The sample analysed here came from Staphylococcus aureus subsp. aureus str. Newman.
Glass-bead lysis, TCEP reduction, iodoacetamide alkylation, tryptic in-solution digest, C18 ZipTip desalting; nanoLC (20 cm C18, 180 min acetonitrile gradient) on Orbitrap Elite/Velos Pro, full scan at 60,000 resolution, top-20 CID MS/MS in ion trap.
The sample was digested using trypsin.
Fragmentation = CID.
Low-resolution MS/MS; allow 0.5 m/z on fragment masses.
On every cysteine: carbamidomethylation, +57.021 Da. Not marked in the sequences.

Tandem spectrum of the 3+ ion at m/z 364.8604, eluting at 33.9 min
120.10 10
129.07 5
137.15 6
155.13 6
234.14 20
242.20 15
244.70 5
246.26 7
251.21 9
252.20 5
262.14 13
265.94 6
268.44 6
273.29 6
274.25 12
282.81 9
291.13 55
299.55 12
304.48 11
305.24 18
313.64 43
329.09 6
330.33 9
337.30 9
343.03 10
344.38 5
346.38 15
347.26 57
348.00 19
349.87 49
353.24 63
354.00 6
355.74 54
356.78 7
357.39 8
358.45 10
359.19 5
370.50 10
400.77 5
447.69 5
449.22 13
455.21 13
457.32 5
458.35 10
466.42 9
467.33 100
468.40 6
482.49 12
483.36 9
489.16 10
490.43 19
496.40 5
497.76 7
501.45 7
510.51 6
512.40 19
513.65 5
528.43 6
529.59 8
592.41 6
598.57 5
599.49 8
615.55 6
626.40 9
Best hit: HLNFNPQSK(+8)
How sure: secure, 99%
PTMs: a heavy SILAC label on K9; Molecular formula: C42[13C]6H73N13[15N]2O14; Precursor error: -0.9 ppm; Explained intensity: 45%; Backbone bonds with an ion: 5 of 8; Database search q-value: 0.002; Species: Staphylococcus aureus; Residues the ladder does not order: H1-L2, N3-F4, P6-Q7
Ion assignments:
120.10 Imm-F
155.13 y1
234.14 y4^2
242.20 y2
251.21 b2
291.13 y5^2
313.64 b5^2
337.30 a3
347.26 b3-18
353.24 b6-18^2 or y3-17
467.33 y4
468.40 y4 isotope
512.40 b4
626.40 b5